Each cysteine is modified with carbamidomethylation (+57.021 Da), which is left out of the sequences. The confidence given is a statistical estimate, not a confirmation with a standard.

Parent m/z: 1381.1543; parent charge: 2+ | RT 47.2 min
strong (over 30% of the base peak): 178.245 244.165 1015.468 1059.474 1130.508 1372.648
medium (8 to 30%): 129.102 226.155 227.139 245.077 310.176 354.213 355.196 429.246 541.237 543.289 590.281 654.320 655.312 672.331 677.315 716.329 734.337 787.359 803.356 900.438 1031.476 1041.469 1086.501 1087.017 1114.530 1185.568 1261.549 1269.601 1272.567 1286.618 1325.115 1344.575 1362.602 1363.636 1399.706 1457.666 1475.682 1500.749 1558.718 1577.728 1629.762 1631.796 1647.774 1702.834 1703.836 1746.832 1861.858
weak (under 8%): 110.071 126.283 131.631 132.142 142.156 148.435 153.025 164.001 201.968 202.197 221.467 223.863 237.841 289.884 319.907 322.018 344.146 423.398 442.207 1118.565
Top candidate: [Delta:H(2)C(2)]-ISTFDSGSTHAMTLTAVDLDENGQPK (prob. 80%); or other (prob. 20%)
Observed mass: 2760.294 Da
Peak assignments: 110.071 = H immonium | 129.102 = y1-H2O | 226.155 = y2-H2O | 227.139 = b2 | 244.165 = y2 | 245.077 = internal DE | 310.176 = b3-H2O | 344.146 = internal DLD | 354.213 = y3-H2O | 355.196 = y3-NH3 | 429.246 = y4 | 543.289 = y5 | 590.281 = b5 | 654.320 = y6-H2O | 655.312 = y6-NH3 | 672.331 = y6 | 677.315 = b6 | 716.329 = b7-H2O | 734.337 = b7 | 787.359 = y7 | 803.356 = b8-H2O | 900.438 = y8 | 1015.468 = y9 | 1031.476 = a10 | 1041.469 = b10-H2O | 1059.474 = b10 | 1114.530 = y10 | 1130.508 = b11 | 1185.568 = y11 | 1261.549 = b12 | 1269.601 = y12-NH3 | 1286.618 = y12 | 1344.575 = b13-H2O | 1362.602 = b13 | 1372.648 = parent-NH3²⁺ | 1399.706 = y13 | 1457.666 = b14-H2O | 1475.682 = b14 | 1500.749 = y14 | 1558.718 = b15-H2O | 1629.762 = b16-H2O | 1631.796 = y15 | 1647.774 = b16 | 1702.834 = y16 | 1703.836 = y16 13C | 1746.832 = b17 | 1861.858 = b18

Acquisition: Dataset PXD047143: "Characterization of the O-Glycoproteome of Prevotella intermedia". Organism of origin: Prevotella intermedia ATCC 25611 = DSM 20706. Experimental condition: strain: ATCC 25611. Protease used: trypsin. For these measurements the instrument was Orbitrap Fusion Lumos.